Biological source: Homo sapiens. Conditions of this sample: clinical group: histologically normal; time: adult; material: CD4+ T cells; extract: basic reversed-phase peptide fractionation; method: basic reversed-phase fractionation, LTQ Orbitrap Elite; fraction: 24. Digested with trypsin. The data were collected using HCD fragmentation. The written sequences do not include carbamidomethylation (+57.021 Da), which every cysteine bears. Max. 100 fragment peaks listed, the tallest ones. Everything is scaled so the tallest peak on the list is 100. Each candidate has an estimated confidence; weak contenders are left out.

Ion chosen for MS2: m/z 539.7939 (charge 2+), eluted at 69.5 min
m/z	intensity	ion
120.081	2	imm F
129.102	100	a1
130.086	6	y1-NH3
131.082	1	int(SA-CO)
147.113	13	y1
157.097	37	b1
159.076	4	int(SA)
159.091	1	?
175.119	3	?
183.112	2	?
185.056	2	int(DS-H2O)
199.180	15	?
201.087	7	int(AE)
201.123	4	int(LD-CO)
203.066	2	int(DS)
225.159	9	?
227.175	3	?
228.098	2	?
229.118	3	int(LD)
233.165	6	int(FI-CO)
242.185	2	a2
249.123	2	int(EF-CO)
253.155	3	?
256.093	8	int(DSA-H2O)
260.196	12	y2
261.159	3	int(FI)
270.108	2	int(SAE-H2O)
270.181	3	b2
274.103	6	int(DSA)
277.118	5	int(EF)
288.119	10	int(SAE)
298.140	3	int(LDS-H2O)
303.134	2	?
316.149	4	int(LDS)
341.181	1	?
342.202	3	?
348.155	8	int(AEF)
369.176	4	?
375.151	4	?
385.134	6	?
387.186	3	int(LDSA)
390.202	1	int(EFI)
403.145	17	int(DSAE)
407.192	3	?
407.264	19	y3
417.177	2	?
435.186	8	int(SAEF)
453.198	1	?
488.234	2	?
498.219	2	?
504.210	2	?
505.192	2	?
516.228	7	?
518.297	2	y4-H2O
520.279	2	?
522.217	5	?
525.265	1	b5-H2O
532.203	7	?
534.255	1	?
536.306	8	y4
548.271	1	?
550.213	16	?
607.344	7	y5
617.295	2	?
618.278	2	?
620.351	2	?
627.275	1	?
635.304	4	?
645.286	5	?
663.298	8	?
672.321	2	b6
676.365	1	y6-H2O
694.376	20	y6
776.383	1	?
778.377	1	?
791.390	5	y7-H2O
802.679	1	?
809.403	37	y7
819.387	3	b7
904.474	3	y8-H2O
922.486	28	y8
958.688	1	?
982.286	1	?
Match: (+43.01)-ILDSAEFIK 0.99
Formula: C49H79N11O16; Mass error: +2.4 ppm; Source protein: General transcription factor II-I (GTF2I, P78347); Protein positions: 929-937; Order not shown by the fragments: none